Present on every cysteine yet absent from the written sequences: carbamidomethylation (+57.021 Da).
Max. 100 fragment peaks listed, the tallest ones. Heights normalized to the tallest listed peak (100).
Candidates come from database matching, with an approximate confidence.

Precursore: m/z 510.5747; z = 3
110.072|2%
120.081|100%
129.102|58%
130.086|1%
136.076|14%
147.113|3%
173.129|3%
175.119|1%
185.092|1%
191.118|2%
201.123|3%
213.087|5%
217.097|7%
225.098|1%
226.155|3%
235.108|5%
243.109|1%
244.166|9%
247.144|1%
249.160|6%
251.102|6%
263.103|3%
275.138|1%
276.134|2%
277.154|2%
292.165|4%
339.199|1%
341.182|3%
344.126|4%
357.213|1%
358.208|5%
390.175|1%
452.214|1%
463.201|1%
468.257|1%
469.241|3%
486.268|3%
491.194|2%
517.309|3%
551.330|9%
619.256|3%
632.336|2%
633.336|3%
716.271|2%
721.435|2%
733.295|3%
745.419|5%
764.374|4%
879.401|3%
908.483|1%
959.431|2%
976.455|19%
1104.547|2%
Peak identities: {"147.11": "y1", "244.17": "y2", "358.21": "y3", "486.27": "y4", "633.34": "y5", "764.37": "y6", "879.40": "y7", "976.46": "y8", "1104.55": "y9", "263.10": "b2", "129.10": "y1-H2O", "130.09": "y1-NH3", "226.16": "y2-H2O", "341.18": "y3-NH3", "468.26": "y4-H2O", "469.24": "y4-NH3", "959.43": "y8-NH3", "235.11": "a2", "185.09": "internal PD-CO", "213.09": "internal PD", "243.11": "internal QN", "276.13": "internal FQ", "292.17": "internal YK", "344.13": "internal PDM", "390.18": "internal FQN", "491.19": "internal PDMF", "619.26": "internal PDMFQ", "733.30": "internal PDMFQN", "120.08": "imm F", "136.08": "imm Y"}
Leading candidate: FDYKPDMFQNPK - 0.99
Chemical formula: C71H100N16O20S
Monoisotopic mass: 1528.7021 Da
Mass error: +0.1 ppm
Intensity explained: 81%
Observed mass: 1528.702 Da

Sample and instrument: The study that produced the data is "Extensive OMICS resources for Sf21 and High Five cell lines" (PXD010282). Organisms in this study: Spodoptera frugiperda and Trichoplusia ni. For digestion, trypsin was used. The peak lists were processed by MaxQuant, which moves fragments of known charge to their 1+ m/z.